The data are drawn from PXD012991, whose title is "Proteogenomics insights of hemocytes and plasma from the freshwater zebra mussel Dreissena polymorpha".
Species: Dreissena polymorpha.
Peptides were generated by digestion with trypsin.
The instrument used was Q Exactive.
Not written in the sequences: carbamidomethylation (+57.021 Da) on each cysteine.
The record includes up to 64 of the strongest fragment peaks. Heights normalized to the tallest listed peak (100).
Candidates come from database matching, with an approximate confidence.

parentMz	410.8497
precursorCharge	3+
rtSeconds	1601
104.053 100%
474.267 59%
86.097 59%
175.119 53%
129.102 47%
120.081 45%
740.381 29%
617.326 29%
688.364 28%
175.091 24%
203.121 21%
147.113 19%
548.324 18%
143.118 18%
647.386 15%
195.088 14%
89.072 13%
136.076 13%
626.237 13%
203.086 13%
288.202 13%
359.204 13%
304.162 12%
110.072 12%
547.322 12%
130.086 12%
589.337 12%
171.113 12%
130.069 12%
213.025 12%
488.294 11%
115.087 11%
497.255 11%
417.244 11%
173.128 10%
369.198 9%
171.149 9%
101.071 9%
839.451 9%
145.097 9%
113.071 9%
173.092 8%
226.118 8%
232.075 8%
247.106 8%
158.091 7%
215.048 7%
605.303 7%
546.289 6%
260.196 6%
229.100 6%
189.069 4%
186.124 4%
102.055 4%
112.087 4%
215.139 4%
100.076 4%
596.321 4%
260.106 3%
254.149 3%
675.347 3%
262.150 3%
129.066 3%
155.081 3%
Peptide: GHVDCGMGLER, probability 99%
Chemical formula: C48H79N17O17S2
Theoretical neutral mass: 1229.5281 Da
Error: -0.7 ppm
Backbone bonds with an ion: 6 of 10
Taxon: Dreissena polymorpha
Neutral mass: 1229.527 Da
Fragment annotation:
| m/z | ion |
|---|---|
| 175.119 | y1 |
| 304.162 | y2 |
| 417.244 | y3 |
| 474.267 | y4 |
| 605.303 | y5 |
| 195.088 | b2 |
| 626.237 | b6 |
| 158.091 | y1-NH3 |
| 86.097 | immonium L/I |
| 102.055 | immonium E |
| 104.053 | immonium M |
| 110.072 | immonium H |
| 112.087 | immonium R-NH3 |
Likely also present: AGMMVGSVQGHR (3+), giving b2 129.066, b3 260.106, y3 369.198, y4 497.255, y7 740.381, y8 839.451